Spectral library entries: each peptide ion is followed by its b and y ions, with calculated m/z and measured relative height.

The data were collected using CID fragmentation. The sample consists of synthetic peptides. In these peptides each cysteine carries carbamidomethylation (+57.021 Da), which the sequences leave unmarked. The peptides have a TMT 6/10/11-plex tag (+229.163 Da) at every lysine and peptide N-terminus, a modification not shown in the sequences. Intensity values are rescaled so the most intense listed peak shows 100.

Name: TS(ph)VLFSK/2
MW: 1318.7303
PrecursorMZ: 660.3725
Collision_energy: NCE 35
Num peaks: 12
331.218 7 b1
376.276 14 y1
463.308 24 y2
498.216 15 b2
597.285 8 b3
610.376 100 y3
710.369 22 b4
723.460 59 y4
822.529 53 y5
857.437 14 b5
944.469 3 b6
989.527 2 y6

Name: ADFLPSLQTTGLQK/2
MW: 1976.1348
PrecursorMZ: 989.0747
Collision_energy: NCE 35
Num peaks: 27
301.207 2 b1
376.276 5 y1
416.234 37 b2
504.334 6 y2
563.303 38 b3
617.418 3 y3
651.385 1 y10²⁺
674.440 10 y4
676.387 47 b4
773.440 2 b5
775.488 9 y5
860.472 5 b6
876.535 14 y6
973.556 4 b7
1004.594 8 y7
1101.614 8 b8
1117.678 5 y8
1202.662 3 b9
1204.710 5 y9
1301.763 100 y10
1303.710 3 b10
1360.731 2 b11
1414.847 9 y11
1473.815 4 b12
1561.915 17 y12
1601.874 4 b13
1676.942 3 y13

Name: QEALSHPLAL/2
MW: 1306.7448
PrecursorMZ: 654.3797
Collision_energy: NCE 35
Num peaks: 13
413.276 20 y4
448.245 14 b6²⁺
487.271 4 b2
496.772 6 b7²⁺
550.335 1 y5
553.314 55 b8²⁺
558.308 1 b3
588.832 100 b9²⁺
637.367 2 y6
671.393 5 b4
758.425 10 b5
821.488 2 y8
895.484 39 b6

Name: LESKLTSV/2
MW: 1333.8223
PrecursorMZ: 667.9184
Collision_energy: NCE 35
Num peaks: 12
343.254 20 b1
458.797 49 b4²⁺
472.297 40 b2
515.339 66 b5²⁺
559.329 7 b3
565.863 100 b6²⁺
609.379 63 b7²⁺
776.508 11 y5
863.540 53 y6
916.587 3 b4
992.583 42 y7
1029.671 3 b5

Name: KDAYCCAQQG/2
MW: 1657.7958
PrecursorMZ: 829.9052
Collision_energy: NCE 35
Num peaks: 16
548.797 4 b5²⁺
563.224 1 y5
587.428 6 b1
628.812 16 b6²⁺
664.331 25 b7²⁺
702.455 33 b2
723.255 2 y6
728.360 100 b8²⁺
773.492 6 b3
792.389 63 b9²⁺
936.555 11 b4
957.355 3 y8
1096.586 2 b5
1256.617 2 b6
1327.654 11 b7
1455.713 7 b8

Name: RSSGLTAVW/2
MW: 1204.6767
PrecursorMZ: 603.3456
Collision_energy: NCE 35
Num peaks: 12
205.097 6 y1
304.166 4 y2
365.724 1 b5²⁺
386.271 1 b1
416.248 10 b6²⁺
451.766 74 b7²⁺
501.301 100 b8²⁺
560.335 1 b3
730.441 3 b5
831.489 3 b6
902.526 22 b7
1001.594 18 b8